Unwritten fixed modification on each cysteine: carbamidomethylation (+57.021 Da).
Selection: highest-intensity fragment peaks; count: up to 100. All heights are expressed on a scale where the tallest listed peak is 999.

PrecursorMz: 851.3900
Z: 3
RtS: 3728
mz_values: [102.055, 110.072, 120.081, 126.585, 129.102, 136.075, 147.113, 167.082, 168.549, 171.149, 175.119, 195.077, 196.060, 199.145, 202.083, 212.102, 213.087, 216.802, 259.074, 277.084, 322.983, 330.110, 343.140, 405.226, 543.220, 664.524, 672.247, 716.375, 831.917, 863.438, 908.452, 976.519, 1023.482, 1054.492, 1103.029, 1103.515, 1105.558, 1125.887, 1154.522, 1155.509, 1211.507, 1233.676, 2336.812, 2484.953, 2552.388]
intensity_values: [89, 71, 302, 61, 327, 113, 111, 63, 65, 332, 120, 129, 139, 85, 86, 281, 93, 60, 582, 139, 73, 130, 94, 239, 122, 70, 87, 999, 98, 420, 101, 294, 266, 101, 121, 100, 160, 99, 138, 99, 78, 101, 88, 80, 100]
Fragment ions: 175.12 = y1 +R, 405.23 = y3 +VM, 716.38 = y6 +PVD, 863.44 = y7 +F, 976.52 = y8 +L, 1105.56 = y9 +E, 1233.68 = y10 +K, 831.92 = y13++ +WDQ, 1054.49 = y17++, 1103.03 = y18++ +P, 277.08 = b2 +EM(+15.99), 213.09 = b2-CH4SO, 259.07 = b2-H2O, 330.11 = b3-H2O, 672.25 = b6-H2O, 102.06 = a1, 212.10 = PN internal, 343.14 = PNM internal, 543.22 = PNMAE internal, 120.08 = imm F
Sequences that fit:
* EM(+15.99)APNMAEWDQKELFPVDVMR (0.99)
Chemical formula: C111H170N28O35S3
From protein: Isobutyryl-CoA dehydrogenase, mitochondrial (ACAD8, Q9UKU7)
Protein positions: 59-79
Organism: Homo sapiens

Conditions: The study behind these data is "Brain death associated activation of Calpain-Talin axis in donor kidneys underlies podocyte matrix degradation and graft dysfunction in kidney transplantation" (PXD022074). The sample derives from Homo sapiens. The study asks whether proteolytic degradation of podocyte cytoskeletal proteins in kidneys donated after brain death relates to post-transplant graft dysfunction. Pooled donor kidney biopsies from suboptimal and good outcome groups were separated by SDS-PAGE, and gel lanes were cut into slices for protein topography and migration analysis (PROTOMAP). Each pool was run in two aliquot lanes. Recorded for this sample: run type: fraction series; material: kidney cortex biopsy, pooled; fraction: gel slice 16. Enzymatic digestion was performed using trypsin. Instrument | Q Exactive HF.